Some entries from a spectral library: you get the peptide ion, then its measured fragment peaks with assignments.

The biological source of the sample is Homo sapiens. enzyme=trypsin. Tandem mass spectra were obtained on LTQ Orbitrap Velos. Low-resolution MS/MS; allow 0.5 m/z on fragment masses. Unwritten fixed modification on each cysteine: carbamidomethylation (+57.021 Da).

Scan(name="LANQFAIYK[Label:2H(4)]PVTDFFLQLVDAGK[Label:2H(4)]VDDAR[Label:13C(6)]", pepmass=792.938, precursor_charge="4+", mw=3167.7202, mass=[252.11, 421.04, 427.19, 439.25, 461.23, 528.42, 540.28, 557.25, 558.32, 574.26, 575.37, 628.31, 629.40, 640.52, 645.32, 648.71, 649.44, 672.52, 705.41, 706.24, 706.95, 747.21, 750.08, 750.97, 775.45, 779.51, 781.44, 784.09, 841.52, 842.49, 852.43, 865.88, 866.51, 867.25, 904.50, 909.84, 915.09, 915.90, 957.80, 960.64, 989.75, 995.80, 996.56, 1019.25, 1020.01, 1023.12, 1058.29, 1059.13, 1060.09, 1082.51, 1090.67, 1111.80, 1112.51, 1137.17, 1140.52, 1141.75, 1146.54, 1172.76, 1206.32, 1246.21, 1343.62, 1344.68, 1367.36, 1368.31], ab=[41, 16, 24, 25, 15, 22, 19, 33, 18, 53, 17, 26, 19, 21, 28, 31, 27, 97, 99, 154, 69, 116, 107, 73, 95, 54, 54, 104, 21, 266, 66, 396, 291, 65, 45, 50, 593, 141, 201, 115, 87, 999, 315, 252, 197, 116, 253, 324, 70, 47, 32, 30, 20, 17, 19, 16, 26, 24, 17, 20, 35, 24, 27, 17], annotation=["y2", "", "b4", "", "", "y10²⁺", "", "b5-NH3", "", "b5", "b5+i", "b6-NH3", "", "", "b6", "", "", "", "y13²⁺", "y19³⁺", "", "", "y20³⁺", "", "", "", "", "", "y8", "y22³⁺", "y15²⁺", "y23³⁺", "", "", "b8-NH3", "y16²⁺", "y24³⁺", "", "y25³⁺", "y17²⁺", "y26-H2O³⁺", "y26³⁺", "", "y27³⁺", "", "", "", "", "", "", "", "", "", "", "", "", "", "", "", "", "", "", "", ""])
Certainty: 99%

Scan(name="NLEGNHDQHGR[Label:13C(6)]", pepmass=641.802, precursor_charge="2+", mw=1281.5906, mass=[200.05, 228.02, 238.11, 251.14, 252.18, 269.06, 294.10, 346.21, 349.26, 357.13, 375.16, 378.18, 392.18, 393.17, 446.31, 455.16, 463.57, 464.20, 478.24, 503.20, 519.33, 527.34, 528.28, 535.01, 536.12, 588.91, 592.03, 593.00, 609.42, 624.29, 632.02, 633.05, 633.73, 755.33, 756.38, 763.16, 780.26, 781.22, 806.29, 807.32, 808.36, 838.60, 847.85, 869.13, 908.27, 909.35, 917.32, 926.35, 927.32, 935.30, 936.30, 988.33, 1015.39, 1016.47, 1017.48, 1018.44, 1045.31, 1055.43, 1056.37, 1071.43], ab=[10, 20, 16, 10, 19, 27, 11, 12, 11, 24, 49, 14, 12, 14, 16, 33, 66, 27, 88, 126, 139, 62, 109, 52, 153, 233, 230, 140, 256, 436, 325, 999, 280, 54, 18, 41, 94, 34, 192, 39, 21, 18, 40, 29, 24, 25, 34, 110, 30, 64, 20, 18, 83, 18, 16, 17, 24, 39, 21, 44], annotation=["", "", "y2", "", "", "", "", "", "", "", "y3", "", "", "", "", "", "y8²⁺", "", "", "y4", "y9-H2O²⁺", "", "b5 or y9²⁺", "", "", "", "", "", "", "", "", "p-H2O²⁺", "p-NH3²⁺", "y6", "y6+i", "b7-NH3", "b7", "b7+i", "", "", "", "", "", "", "", "y8-NH3", "", "y8", "y8+i", "", "", "", "", "", "", "", "b9", "y9", "y9+i", ""])
Certainty: 99%

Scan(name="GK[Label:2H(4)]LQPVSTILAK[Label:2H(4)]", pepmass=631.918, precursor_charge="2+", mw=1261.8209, mass=[190.14, 242.09, 284.19, 285.17, 286.12, 300.13, 301.11, 302.12, 303.18, 335.20, 385.21, 386.21, 396.20, 397.29, 413.24, 414.22, 415.20, 431.25, 487.39, 488.57, 517.36, 523.43, 525.30, 579.03, 596.47, 610.17, 613.46, 614.37, 619.60, 622.06, 622.96, 682.40, 686.58, 695.51, 735.56, 739.34, 740.50, 750.41, 758.59, 767.71, 768.52, 773.52, 830.50, 831.52, 832.48, 833.47, 834.48, 836.58, 837.61, 838.51, 928.50, 929.52, 942.59, 943.48, 944.52, 960.52, 961.49, 973.29, 1041.56, 1042.60, 1073.58, 1074.58, 1112.60, 1113.59], ab=[26, 25, 32, 78, 29, 20, 96, 27, 49, 21, 38, 45, 58, 33, 61, 172, 35, 84, 59, 44, 59, 50, 74, 116, 281, 145, 189, 215, 162, 413, 463, 38, 27, 34, 47, 71, 51, 48, 40, 44, 66, 56, 45, 124, 999, 432, 55, 69, 83, 73, 34, 25, 30, 81, 39, 176, 78, 26, 33, 27, 201, 121, 59, 38], annotation=["b2", "", "", "b3-H2O", "", "", "", "", "b3", "y3", "", "", "", "", "b4-H2O", "b4-NH3", "b4-NH3+i", "b4", "", "", "", "", "", "", "", "b6-NH3", "", "", "", "", "p-H2O²⁺", "", "", "", "y7", "", "", "", "", "", "", "", "", "", "y8", "y8+i", "", "", "", "", "b9", "b9+i", "y9-H2O", "y9-NH3", "y9-NH3+i", "y9", "y9+i", "", "b10", "b10+i", "y10", "y10+i", "b11", "b11+i"])
Certainty: 99%

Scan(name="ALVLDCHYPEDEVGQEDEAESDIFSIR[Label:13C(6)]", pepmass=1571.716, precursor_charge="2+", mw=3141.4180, mass=[641.37, 642.26, 809.26, 810.29, 843.39, 844.40, 859.26, 944.38, 945.33, 972.29, 973.28, 974.27, 1043.32, 1044.41, 1154.36, 1155.45, 1167.96, 1172.40, 1173.39, 1174.43, 1236.08, 1236.81, 1287.51, 1288.42, 1307.14, 1307.95, 1313.34, 1314.34, 1315.56, 1316.49, 1373.70, 1416.41, 1417.55, 1430.49, 1442.44, 1443.43, 1444.25, 1480.00, 1541.47, 1542.50, 1543.57, 1544.36, 1554.48, 1601.43, 1602.45, 1603.51, 1700.53, 1701.49, 1702.49, 1727.51, 1811.52, 1812.53, 1813.55, 1829.52, 1830.60, 1831.61, 1856.50, 1857.53, 1944.54, 1945.63, 1946.59, 1970.53, 1971.53, 1972.48], ab=[437, 134, 173, 183, 257, 103, 97, 206, 185, 910, 712, 213, 194, 217, 235, 125, 150, 610, 440, 139, 133, 110, 233, 110, 201, 397, 443, 534, 284, 999, 141, 122, 144, 216, 146, 171, 110, 213, 193, 326, 96, 104, 306, 460, 568, 155, 189, 273, 101, 113, 169, 337, 138, 578, 874, 365, 172, 98, 131, 245, 135, 236, 630, 305], annotation=["y5", "y5+i", "b7", "", "y7", "y7+i", "", "a8", "", "y8 or b8", "", "", "y9", "", "y10-H2O", "y10-H2O+i", "", "y10", "y10+i", "", "y21²⁺", "", "y11", "y11+i", "", "b23²⁺", "b11", "", "", "y22²⁺", "y23²⁺", "y12", "", "", "b12", "", "", "", "b13", "", "", "y13", "", "y14", "y14+i", "", "y15", "", "", "", "", "", "", "y16", "", "", "", "", "y17", "", "", "b17", "", ""])
Certainty: 99%